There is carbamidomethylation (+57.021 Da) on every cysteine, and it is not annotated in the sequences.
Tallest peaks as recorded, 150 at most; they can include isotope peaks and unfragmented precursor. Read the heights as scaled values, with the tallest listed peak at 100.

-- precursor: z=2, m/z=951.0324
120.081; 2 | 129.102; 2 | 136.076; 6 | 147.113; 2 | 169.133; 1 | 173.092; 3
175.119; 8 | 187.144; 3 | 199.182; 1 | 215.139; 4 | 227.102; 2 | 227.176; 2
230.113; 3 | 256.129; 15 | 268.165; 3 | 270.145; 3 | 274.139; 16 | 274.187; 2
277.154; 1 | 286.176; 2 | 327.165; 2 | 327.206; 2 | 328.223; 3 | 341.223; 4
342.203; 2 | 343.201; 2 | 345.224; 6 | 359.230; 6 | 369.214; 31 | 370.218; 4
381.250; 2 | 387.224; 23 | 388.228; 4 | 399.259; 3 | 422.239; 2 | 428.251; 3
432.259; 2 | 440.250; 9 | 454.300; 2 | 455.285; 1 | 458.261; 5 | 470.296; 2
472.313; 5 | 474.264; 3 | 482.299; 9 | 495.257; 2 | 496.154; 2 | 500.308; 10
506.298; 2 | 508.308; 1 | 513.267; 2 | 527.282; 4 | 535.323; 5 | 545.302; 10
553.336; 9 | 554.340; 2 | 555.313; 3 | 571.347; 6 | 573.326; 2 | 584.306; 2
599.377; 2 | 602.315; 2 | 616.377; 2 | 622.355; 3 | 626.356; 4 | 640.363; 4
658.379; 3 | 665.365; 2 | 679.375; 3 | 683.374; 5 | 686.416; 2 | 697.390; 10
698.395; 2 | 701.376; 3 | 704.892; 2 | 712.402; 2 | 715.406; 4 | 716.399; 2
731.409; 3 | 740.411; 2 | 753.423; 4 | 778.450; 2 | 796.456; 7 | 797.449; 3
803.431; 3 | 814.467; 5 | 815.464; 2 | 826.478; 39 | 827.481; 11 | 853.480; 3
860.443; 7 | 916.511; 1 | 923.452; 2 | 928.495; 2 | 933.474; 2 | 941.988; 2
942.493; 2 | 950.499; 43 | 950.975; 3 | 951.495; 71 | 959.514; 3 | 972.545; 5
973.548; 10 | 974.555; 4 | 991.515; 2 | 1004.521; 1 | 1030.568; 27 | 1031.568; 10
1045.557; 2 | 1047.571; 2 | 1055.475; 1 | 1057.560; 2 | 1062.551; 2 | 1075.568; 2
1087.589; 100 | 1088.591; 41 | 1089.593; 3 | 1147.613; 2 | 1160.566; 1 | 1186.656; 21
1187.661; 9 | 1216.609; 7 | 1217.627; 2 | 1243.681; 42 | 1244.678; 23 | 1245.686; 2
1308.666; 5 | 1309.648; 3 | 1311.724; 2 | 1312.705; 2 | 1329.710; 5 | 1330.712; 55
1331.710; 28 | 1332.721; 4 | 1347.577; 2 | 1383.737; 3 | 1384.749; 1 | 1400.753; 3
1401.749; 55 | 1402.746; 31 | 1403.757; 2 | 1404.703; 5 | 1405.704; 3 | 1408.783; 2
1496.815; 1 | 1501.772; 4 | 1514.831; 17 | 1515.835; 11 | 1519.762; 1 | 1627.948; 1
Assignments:
175.12: y1 +R
274.19: y2 +V
345.22: y3 +A
474.26: y4 +E
545.30: y5 +A
826.48: y8 +PAI
973.55: y9 +F
1030.57: y10 +G
1087.59: y11 +G
1186.66: y12 +V
1330.71: y14 +SG
1401.75: y15 +A
701.38: y15++
1514.83: y16 +I
173.09: b2 +TA
274.14: b3 +T
387.22: b4 +I
500.31: b5 +I
571.35: b6 +A
658.38: b7 +S
814.47: b9 +GV
1075.57: b12 +GGF
712.40: y7-NH3
1312.71: y14-H2O
1383.74: y15-H2O
1496.82: y16-H2O
256.13: b3-H2O
369.21: b4-H2O
482.30: b5-H2O
553.34: b6-H2O
640.36: b7-H2O
697.39: b8-H2O
796.46: b9-H2O
853.48: b10-H2O
1057.56: b12-H2O
359.23: a4
472.31: a5
187.14: internal TI-CO
199.18: internal II-CO
215.14: internal TI
227.18: internal II
268.17: internal ATI-H2O
286.18: internal ATI
328.22: internal TII
399.26: internal ATII
120.08: imm(F)
370.22: b4-H2O isotope
388.23: b4 isotope
554.34: b6-H2O isotope
698.40: b8-H2O isotope
815.46: b9 isotope
827.48: y8 isotope
974.56: y9 isotope
1031.57: y10 isotope
1088.59: y11 isotope
1089.59: y11 2nd isotope
1187.66: y12 isotope
1331.71: y14 isotope
1332.72: y14 2nd isotope
1384.75: y15-H2O isotope
1402.75: y15 isotope
1403.76: y15 2nd isotope
1515.84: y16 isotope
Match: TATIIASGVGGFPAIAEAVR
P(correct): 0.99
Also possible: none found
Modified residues: none; Molecular formula: C85H141N23O26; Theoretical neutral mass: 1900.0418 Da; Precursor error: +4.4 ppm; Matched intensity: 64%; Backbone bonds with an ion: 16 of 19; Measured neutral mass: 1900.050 Da

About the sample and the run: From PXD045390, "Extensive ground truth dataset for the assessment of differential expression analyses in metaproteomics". Enzymatic digestion was performed using trypsin. These are HCD spectra acquired on Orbitrap Exploris 480.